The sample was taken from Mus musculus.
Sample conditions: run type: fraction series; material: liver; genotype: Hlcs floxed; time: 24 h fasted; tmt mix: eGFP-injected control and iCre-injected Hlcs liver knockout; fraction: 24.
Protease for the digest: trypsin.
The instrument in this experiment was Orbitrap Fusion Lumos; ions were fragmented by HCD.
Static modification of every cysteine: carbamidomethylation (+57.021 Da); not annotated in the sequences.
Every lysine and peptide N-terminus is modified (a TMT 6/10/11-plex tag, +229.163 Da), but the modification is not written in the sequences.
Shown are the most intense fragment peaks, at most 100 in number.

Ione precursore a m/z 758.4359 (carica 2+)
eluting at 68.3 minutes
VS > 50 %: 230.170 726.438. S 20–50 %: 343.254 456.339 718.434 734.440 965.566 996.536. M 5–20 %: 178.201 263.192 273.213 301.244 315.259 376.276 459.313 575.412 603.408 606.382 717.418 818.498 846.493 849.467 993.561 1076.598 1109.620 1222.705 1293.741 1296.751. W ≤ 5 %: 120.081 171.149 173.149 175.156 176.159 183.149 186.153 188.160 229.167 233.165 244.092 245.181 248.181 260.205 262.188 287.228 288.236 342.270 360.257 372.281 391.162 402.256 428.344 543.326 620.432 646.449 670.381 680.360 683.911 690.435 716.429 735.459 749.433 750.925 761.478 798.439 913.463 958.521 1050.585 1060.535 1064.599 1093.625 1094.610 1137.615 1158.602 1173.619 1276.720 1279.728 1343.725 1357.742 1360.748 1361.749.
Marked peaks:
y1 376.276
y3 670.381
y4 798.439
y5 913.463
y6 1060.535
y7 1173.619
b1 343.254
b2 456.339
b3 603.408
b4 718.434
b5 846.493
b6 993.561
y2-64 459.313
y3-64 606.382
y4-64 734.440
y5-64 849.467
y6-64 996.536
y7-64 1109.620
b7-64 1076.598
a1 315.259
a2 428.344
a3 575.412
a4 690.435
a5 818.498
a6 965.566
precursor-64(2+) 726.438
precursor-18(2+) 749.433
int(FDQ) 391.162
imm F 120.081
tag ion 230.170
Peptide call: LLFDQFM(+15.99)K, 0.99
Mods: oxidation on M7
Elemental formula: C66[13C]8H116N12[15N]2O17S
Monoisotopic mass: 1514.8573 Da
Precursor error: -0.0 ppm
Intensity explained: 75%
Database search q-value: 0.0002
Protein match: Acyl-coenzyme A thioesterase THEM4 (Them4, Q3UUI3)
Location: 50-57
Taxon: Mus musculus
Measured neutral mass: 1514.857 Da
Order not fixed by the main ion series: none